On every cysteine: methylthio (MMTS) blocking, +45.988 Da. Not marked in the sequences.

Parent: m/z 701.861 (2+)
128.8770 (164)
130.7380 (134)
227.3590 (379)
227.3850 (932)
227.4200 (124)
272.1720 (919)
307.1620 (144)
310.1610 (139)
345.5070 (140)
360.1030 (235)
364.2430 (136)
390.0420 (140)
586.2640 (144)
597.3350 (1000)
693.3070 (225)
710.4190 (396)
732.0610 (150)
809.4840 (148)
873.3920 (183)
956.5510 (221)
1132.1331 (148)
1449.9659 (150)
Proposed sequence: TTDEFVIPLDPR [90%]
Mods: none; Protein match: Midasin (MDN1, Q9NU22); Protein positions: 2587-2598; Observed mass: 1401.707 Da; Specificity: one end was not made by the enzyme; Order taken from the database: T1-E4, P8-D10, P11-R12
Explained peaks: 272.1720 -> y2 | 597.3350 -> y5 | 693.3070 -> b6 | 710.4190 -> y6 | 809.4840 -> y7 | 956.5510 -> y8

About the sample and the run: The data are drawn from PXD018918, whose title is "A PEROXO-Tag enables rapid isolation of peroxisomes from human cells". Origin (species): Homo sapiens. The sample: strain: HEK293T; material: whole-cell lysate; extract: none (whole-cell digest); pool: Control-PEROXO and HA-PEROXO cells combined, high pH fractionated. Proteins were digested with trypsin. The instrument used was Q Exactive HF-X.